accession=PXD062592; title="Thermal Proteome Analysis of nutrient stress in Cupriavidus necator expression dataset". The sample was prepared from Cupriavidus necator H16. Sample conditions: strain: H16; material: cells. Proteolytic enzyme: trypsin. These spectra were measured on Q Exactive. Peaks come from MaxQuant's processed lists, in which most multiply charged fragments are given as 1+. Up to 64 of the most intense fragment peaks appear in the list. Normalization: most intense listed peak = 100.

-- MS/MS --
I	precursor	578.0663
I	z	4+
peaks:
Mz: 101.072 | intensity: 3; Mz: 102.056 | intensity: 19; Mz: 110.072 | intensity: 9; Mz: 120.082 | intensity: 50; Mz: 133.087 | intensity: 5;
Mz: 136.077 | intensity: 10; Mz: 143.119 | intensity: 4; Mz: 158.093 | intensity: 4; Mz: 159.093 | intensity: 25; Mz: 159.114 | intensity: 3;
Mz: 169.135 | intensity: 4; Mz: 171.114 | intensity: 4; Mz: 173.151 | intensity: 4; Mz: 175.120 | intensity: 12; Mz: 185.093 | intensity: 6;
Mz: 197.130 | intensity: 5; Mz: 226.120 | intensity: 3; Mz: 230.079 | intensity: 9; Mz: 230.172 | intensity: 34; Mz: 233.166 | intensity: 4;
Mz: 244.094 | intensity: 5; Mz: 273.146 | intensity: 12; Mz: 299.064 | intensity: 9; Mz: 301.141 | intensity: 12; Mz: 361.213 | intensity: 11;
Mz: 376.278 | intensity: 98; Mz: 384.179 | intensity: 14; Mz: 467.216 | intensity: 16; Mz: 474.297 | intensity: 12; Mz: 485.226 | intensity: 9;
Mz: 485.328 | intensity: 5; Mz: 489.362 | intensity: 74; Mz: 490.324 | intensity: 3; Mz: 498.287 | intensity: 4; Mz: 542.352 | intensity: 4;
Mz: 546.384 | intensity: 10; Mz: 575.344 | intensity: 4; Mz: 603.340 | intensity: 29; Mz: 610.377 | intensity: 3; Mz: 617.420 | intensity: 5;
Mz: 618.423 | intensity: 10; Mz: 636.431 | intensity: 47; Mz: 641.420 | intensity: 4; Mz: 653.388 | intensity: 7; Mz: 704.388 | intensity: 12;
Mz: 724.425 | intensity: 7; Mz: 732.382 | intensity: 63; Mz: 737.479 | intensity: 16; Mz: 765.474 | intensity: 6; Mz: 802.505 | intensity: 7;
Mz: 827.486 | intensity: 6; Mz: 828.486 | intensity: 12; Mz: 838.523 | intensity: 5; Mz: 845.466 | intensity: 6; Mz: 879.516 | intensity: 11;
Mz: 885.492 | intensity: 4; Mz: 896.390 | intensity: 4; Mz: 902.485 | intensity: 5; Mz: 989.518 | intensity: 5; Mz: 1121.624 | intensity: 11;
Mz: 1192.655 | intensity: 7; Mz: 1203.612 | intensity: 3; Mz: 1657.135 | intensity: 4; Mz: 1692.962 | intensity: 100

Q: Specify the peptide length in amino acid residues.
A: 16 residues long.

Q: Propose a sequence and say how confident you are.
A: [+229.1629]-MLEEIGSVDNINEFIK[+229.1629]
How sure: very high, 99%

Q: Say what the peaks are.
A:
102.056	imm(E)
120.082	imm(F)
143.119	internal IG-CO
171.114	internal IG
230.079	internal DN
230.172	tag ion
244.094	internal NE
361.213	b1+
376.278	y1+
474.297	b2+
489.362	y2+
575.344	a3+
603.340	b3+
618.423	y3-H2O+
636.431	y3+
704.388	y10++
732.382	b4+
765.474	y4+
845.466	b5+
879.516	y5+
902.485	b6+
989.518	b7+
1203.612	b9+

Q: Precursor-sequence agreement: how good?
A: Referenced to the computed m/z of 578.0670, the error is -1.3 ppm.

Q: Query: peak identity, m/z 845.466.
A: For m/z 845.466, the assignment is b5+: the first 5 residues (MLEEI), charge 1+.

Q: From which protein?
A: Citrate synthase (cisY, Q0K8G2), residues 279 to 294.